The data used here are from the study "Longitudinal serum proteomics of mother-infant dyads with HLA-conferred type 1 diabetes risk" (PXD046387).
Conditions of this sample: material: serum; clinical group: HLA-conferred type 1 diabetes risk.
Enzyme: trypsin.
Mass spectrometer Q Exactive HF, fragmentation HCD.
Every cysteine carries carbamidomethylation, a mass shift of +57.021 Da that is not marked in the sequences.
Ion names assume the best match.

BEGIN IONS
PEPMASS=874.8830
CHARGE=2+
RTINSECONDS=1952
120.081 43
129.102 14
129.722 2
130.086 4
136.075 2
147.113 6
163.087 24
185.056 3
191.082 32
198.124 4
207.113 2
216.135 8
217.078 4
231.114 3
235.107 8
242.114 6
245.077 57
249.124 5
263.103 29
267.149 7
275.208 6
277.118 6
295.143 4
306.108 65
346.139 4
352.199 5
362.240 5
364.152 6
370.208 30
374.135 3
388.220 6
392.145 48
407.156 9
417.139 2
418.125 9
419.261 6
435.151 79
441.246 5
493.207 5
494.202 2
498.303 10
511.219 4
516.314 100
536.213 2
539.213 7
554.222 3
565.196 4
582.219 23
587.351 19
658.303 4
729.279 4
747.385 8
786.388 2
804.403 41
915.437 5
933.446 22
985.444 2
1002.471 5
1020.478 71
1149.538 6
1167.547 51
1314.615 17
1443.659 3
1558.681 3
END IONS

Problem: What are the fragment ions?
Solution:
147.11 y1 +K
275.21 y2 +K
362.24 y3 +S
419.26 y4 +G
516.31 y5 +P
587.35 y6 +A
747.39 y7 +C
804.40 y8 +G
933.45 y9 +E
1020.48 y10 +S
1167.55 y11 +F
1314.62 y12 +F
1443.66 y13 +E
1558.68 y14 +D
191.08 b1 +(carb)-F
306.11 b2 +D
435.15 b3 +E
582.22 b4 +F
129.10 y1-H2O
130.09 y1-NH3
498.30 y5-H2O
786.39 y8-H2O
915.44 y9-H2O
1002.47 y10-H2O
1149.54 y11-H2O
417.14 b3-H2O
163.09 a1
407.16 a3
554.22 a4
198.12 int(SK-H2O)
207.11 int(FS-CO)
216.14 int(SK)
235.11 int(FS)
242.11 int(PGS)
245.08 int(DE)
249.12 int(EF-CO)
267.15 int(FF-CO)
277.12 int(EF)
295.14 int(FF)
346.14 int(FSE-H2O)
364.15 int(FSE)
370.21 int(PGSK)
374.14 int(DEF-H2O)
392.15 int(DEF)
511.22 int(EFFS)
539.21 int(DEFF)
120.08 immonium F

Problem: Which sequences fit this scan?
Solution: (carb)-FDEFFSEGCAPGSKK
Estimated confidence: 0.90
Alternative assignments: -

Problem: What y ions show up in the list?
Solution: y1, y2, y3, y4, y5, y6, y7, y8, y9, y10, y11, y12, y13 and y14.

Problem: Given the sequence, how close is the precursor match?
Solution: Theoretical m/z = 874.8829, thus error = +0.1 ppm.

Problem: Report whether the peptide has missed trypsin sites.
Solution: Number missed: 1, directly after K14.

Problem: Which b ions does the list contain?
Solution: b1, b2, b3 and b4.